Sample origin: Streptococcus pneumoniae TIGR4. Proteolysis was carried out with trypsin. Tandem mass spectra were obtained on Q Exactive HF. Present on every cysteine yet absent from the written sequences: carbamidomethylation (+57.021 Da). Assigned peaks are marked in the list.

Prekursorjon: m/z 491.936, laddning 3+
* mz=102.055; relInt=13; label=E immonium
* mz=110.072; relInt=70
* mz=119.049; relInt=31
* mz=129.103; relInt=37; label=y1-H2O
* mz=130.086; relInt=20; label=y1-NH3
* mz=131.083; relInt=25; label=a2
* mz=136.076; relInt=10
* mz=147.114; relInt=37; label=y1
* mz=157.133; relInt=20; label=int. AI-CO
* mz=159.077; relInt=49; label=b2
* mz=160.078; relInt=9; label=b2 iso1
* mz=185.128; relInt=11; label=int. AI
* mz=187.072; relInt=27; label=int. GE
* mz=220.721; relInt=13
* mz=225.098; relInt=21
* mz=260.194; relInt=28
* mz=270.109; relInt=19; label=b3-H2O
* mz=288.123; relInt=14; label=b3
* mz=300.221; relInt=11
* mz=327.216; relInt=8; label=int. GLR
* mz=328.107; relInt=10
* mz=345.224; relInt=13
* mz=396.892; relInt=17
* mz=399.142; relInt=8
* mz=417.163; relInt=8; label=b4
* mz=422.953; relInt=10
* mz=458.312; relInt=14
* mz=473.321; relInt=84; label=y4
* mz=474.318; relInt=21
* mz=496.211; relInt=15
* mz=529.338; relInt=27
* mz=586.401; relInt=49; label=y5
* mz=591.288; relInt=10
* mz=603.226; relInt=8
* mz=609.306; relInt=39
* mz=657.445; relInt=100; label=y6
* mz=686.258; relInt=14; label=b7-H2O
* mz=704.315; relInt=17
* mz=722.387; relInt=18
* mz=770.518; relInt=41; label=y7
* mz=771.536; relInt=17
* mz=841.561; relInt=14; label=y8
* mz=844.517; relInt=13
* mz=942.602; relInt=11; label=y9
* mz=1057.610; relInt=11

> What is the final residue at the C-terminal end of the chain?
That is lysine (K).

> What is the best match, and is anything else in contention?
  TGEEDTAIAIGLRK (0.99)

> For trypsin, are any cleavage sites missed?
Yes; the enzyme missed 1, after R13.

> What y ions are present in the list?
y1, y4, y5, y6, y7, y8 and y9.

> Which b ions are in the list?
b2, b3 and b4.

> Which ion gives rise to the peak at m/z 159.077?
m/z 159.077 is due to b2, that is, the first 2 residues (TG), charge 1+.